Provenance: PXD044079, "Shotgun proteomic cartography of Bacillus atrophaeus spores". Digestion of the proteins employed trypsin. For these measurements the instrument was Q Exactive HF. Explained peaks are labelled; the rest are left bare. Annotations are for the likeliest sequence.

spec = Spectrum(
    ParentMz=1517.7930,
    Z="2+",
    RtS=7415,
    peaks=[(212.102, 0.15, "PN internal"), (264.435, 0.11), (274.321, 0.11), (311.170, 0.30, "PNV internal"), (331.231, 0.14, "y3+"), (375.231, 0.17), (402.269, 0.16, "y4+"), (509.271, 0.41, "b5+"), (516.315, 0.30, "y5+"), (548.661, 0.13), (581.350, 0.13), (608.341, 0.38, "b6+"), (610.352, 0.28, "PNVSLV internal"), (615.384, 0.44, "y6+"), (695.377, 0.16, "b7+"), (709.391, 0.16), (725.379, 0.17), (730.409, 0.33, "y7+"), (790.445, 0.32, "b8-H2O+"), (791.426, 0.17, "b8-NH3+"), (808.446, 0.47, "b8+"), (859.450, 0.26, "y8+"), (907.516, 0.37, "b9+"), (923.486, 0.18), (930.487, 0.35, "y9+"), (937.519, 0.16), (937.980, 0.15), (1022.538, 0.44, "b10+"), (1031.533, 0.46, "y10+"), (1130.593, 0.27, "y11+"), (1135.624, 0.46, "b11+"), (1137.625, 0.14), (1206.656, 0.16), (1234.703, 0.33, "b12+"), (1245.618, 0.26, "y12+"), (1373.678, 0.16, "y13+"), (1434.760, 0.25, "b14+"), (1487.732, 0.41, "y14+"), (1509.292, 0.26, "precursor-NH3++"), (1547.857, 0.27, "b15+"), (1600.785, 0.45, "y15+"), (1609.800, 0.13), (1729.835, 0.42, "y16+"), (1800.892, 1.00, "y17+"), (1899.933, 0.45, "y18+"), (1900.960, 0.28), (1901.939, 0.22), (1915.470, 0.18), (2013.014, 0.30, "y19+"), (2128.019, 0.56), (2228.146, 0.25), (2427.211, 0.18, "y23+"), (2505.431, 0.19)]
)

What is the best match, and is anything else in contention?
1. VPTPNVSLVDLVAELNQDVTAEDVNAALK, probability 90%